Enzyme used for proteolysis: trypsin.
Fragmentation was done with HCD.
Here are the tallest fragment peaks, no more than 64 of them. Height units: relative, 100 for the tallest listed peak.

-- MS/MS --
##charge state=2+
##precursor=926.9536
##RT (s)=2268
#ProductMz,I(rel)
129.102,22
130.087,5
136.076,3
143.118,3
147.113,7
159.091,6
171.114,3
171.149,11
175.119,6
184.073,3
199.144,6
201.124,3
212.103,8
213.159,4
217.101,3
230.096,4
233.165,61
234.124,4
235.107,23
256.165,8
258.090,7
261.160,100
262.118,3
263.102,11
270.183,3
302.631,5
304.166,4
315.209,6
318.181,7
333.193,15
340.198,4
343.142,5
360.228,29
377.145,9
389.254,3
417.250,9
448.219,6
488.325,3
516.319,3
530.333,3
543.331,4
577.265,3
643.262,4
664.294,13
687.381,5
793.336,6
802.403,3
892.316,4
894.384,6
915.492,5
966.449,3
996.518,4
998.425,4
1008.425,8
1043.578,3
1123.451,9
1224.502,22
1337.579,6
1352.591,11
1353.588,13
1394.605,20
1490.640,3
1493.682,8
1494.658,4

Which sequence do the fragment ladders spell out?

From precursor m/z 926.9536 and charge 2+, the neutral mass comes to 1851.893 Da.

Here is the y series, read from the C-terminus and starting from water plus a proton (19.018):
y1 147.113: +128.095 = K
y2 333.193: +186.080 = W
y3 448.219: +115.026 = D
y4 577.265: +129.046 = E
y5 664.294: +87.029 = S
y6 793.336: +129.042 = E
y7 894.384: +101.048 = T
y8 1008.425: +114.041 = N
y9 1123.451: +115.026 = D
y10 1224.502: +101.051 = T
y11 1337.579: +113.077 = L/I
y12 1394.605: +57.026 = G
y13 1493.682: +99.077 = V
Gap from the last y ion to MH+: 359.22 = an unresolved gap

b fragments, read from the N-terminus, starting with one proton (1.007):
b2 261.160: +260.153 = possibly F + L/I (order not shown)
b3 360.228: +99.068 = V
b 516.319: +156.091 = possibly R, or G + V (order not shown)

That gives {260.153}VVGLTDNTESEDWK; these steps do not settle the rest. Leu and Ile weigh the same, so both are written L.

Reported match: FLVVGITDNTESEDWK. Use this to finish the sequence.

260.153 Da is FL, whose residues add up to 260.152.
Peptide mass: 1851.889 Da (calculated).

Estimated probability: 99%
Assigned peaks: 147.113 = y1 | 333.193 = y2 | 448.219 = y3 | 577.265 = y4 | 664.294 = y5 | 793.336 = y6 | 894.384 = y7 | 1008.425 = y8 | 1123.451 = y9 | 1224.502 = y10 | 1337.579 = y11 | 1394.605 = y12 | 1493.682 = y13 | 261.160 = b2 | 360.228 = b3 | 516.319 = b5 | 129.102 = y1-H2O | 130.087 = y1-NH3 | 233.165 = a2 | 488.325 = a5 | 143.118 = internal-GI-CO | 171.114 = internal-GI | 171.149 = internal-VV-CO | 199.144 = internal-VV | 213.159 = internal-LV | 256.165 = internal-VVG | 270.183 = internal-VGI | 159.091 = imm. W